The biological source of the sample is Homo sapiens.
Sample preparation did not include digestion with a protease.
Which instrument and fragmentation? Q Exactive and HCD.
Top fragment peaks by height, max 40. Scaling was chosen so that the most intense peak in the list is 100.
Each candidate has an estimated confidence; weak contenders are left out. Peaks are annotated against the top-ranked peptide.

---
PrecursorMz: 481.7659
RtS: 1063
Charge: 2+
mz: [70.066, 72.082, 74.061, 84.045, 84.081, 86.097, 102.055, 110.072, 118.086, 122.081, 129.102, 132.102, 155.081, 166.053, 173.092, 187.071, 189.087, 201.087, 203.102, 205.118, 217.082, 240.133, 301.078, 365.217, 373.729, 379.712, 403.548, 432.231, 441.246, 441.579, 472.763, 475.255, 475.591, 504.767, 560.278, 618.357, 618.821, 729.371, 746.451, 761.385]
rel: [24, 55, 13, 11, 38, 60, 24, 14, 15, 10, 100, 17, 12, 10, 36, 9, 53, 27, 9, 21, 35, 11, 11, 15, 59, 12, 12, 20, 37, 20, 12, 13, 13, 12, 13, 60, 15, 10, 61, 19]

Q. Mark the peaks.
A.
ion	m/z
y1	118.086
y2	205.118
y6	618.357
y7	746.451
y7(2+)	373.729
b2	217.082
b7(2+)	379.712
y7-NH3(2+)	365.217
a2	189.087
p-H2O(2+)	472.763
Imm-V	72.082
Imm-T	74.061
Imm-E-H2O	84.045
Imm-K-NH3	84.081
Imm-E	102.055

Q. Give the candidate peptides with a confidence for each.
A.
1. SEKGRVTSV | 0.99

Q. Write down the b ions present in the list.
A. b2 and b7.

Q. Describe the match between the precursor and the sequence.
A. Error -2.1 ppm vs. calculated m/z 481.7669.

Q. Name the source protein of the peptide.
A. Ligand-dependent nuclear receptor-interacting factor 1 (LRIF1, Q5T3J3), residues 115 to 123.